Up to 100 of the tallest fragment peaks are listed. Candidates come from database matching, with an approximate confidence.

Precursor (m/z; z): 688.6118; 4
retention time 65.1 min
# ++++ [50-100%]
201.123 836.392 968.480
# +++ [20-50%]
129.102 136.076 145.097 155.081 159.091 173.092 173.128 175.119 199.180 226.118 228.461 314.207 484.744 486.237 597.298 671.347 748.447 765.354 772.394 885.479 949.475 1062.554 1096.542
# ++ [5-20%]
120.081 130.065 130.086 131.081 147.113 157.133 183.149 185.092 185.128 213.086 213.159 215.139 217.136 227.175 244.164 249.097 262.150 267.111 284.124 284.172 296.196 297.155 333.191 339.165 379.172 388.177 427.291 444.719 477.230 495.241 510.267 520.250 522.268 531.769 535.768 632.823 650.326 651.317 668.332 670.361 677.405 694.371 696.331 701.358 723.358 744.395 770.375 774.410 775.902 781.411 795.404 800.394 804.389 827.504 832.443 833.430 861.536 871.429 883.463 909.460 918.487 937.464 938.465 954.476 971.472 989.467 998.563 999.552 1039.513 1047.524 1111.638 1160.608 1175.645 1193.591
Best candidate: EHLSHGNLTVLYGGLLEHLASPEHK
Confidence: confident
Close rivals: none close
PTMs: none | Bonds covered: 16 of 24 | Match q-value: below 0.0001 | From protein: Centrosomal AT-AC splicing factor (CENATAC, Q86UT8) | Location: 75-99 | Order not fixed by the main ion series: E1-H2, L3-N7, G13-L15, P22-E23
Fragment annotation:
314.207	internal LTV
597.298	y5
129.102	y1-H2O
136.076	Y immonium
486.237	b9-H2O^2+
147.113	y1
775.902	y14^2+
427.291	internal LTVL
694.371	y13^2+
650.326	y6-H2O
832.443	y15^2+
535.768	b10-H2O^2+
267.111	b2
918.487	y8
388.177	b7^2+
495.241	b9^2+
781.411	y7
444.719	b8^2+
130.086	y1-NH3
971.472	b9-H2O
510.267	y4
668.332	y6
284.172	y2
379.172	b7-H2O^2+
249.097	b2-H2O
296.196	internal LTV-H2O
1047.524	y9
989.467	b9
1160.608	y10

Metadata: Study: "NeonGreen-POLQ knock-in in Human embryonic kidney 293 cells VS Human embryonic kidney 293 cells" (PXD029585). This one is from Homo sapiens. Conditions of this sample: strain: HEK-293T; material: nuclear extract; extract: mNeonGreen-Trap immunoprecipitation. Digested with trypsin. For these measurements the instrument was Orbitrap Exploris 480 and fragmentation was done by HCD.